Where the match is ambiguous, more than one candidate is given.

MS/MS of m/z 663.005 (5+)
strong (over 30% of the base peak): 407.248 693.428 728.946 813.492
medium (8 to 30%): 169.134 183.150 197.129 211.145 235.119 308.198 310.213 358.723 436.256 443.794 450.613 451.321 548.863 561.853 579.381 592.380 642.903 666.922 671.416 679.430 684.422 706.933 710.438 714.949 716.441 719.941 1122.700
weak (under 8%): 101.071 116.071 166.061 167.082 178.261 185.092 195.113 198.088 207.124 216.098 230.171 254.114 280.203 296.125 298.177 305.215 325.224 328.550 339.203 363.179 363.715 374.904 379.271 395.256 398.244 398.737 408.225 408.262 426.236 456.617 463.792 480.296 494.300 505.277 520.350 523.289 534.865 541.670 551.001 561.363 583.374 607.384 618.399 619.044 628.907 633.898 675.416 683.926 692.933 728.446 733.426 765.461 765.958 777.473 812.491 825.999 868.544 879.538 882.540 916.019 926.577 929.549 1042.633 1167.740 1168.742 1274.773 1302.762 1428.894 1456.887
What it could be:
1. SK(+304.21)RPIPISTTAPPIQSPLPVIPHQK(+304.21), 0.99
PTMs: a TMTpro tag on K2 and a TMTpro tag on K25
Molecular formula: C140[13C]14H258N36[15N]4O39
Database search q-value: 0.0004
Protein: LIM domain-binding protein 3 (Ldb3, Q9JKS4)
Position in protein: 83-107
Taxon: Mus musculus
Stretches of unproven order: S1-I5, P19-V20
Assigned peaks: 101.071 = imm. Q | 167.082 = internal SP-18 | 169.134 = internal PV-28 | 183.150 = internal PI-28 | 185.092 = internal SP | 195.113 = internal PP | 197.129 = internal PV | 198.088 = internal QS-18 | 207.124 = internal PH-28 | 211.145 = internal PI | 216.098 = internal QS | 235.119 = internal PH | 298.177 = internal PIS | 305.215 = cleaved tag | 308.198 = internal PIP | 310.213 = internal LPV | 328.550 = b6^3 | 339.203 = internal PIQ | 358.723 = y3^2 | 363.179 = internal PHQ | 374.904 = y7^3 | 395.256 = b8^3 | 398.737 = y4-17^2 | 407.248 = y4^2 | 426.236 = internal PIQS | 436.256 = internal PPIQ | 443.794 = b5^2 | 451.321 = y1 | 463.792 = y5^2 | 520.350 = internal PLPVI | 523.289 = internal PPIQS | 548.863 = b7^2 | 551.001 = b13^3 | 561.853 = y7^2 | 579.381 = y2 | 583.374 = b8-18^2 | 592.380 = b8^2 | 618.399 = y8^2 | 619.044 = y14^3 | 633.898 = b9-18^2 | 642.903 = b9^2 | 666.922 = y9^2 | 684.422 = b10-18^2 | 693.428 = b10^2 | 710.438 = y10^2 | 716.441 = y3 | 719.941 = b11-18^2 | 728.946 = b11^2 | 765.461 = y11-18^2 | 765.958 = y11-17^2 | 777.473 = b12^2 | 813.492 = y4 | 825.999 = b13^2 | 879.538 = y13^2 | 882.540 = b14^2 | 926.577 = y5 | 1122.700 = y7 | 1428.894 = a11 | 1456.887 = b11

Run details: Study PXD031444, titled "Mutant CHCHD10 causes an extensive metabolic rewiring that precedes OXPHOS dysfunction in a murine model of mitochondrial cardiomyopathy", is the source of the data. The sample analysed here came from Mus musculus. Sample conditions: material: heart. Digestion protease: trypsin. Instrument used: Orbitrap Fusion Lumos. Fragmentation used: HCD.